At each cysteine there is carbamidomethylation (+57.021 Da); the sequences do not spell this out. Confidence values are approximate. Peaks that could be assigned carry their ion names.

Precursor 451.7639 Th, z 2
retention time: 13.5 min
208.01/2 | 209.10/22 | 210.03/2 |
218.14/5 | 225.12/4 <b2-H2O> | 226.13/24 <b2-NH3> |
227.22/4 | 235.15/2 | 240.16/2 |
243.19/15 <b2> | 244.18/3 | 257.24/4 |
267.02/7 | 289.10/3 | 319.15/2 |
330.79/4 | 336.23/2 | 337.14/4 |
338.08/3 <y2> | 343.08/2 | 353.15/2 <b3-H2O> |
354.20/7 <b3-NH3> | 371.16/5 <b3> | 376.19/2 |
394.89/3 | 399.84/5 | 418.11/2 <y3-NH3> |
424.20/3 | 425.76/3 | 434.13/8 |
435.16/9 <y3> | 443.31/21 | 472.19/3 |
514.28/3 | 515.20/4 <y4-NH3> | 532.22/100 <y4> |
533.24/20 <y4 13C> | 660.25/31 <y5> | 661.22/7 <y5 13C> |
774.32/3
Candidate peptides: {"NKKPPYR": "99%"}
Formula: C41H67N13O10
Mass error: -0.2 ppm
Explained intensity: 65%
Bond coverage: 4 of 6
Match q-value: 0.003
From protein: Probable endonuclease 4 (nfo, P54476)
Residues: 269-275
Protein's organism: Bacillus subtilis
Residues whose order the peaks leave open: N1-K2, Y6-R7

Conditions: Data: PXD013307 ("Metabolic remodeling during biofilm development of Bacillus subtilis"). The material is from Bacillus subtilis subsp. subtilis NCIB 3610 = ATCC 6051 = DSM 10. Recorded for this sample: strain: NCIB 3610; material: pellicle biofilm cells; time: 32 h. The protease here was trypsin. Precursor fragmentation: HCD. The fragment scans are low resolution (about ±0.5 m/z).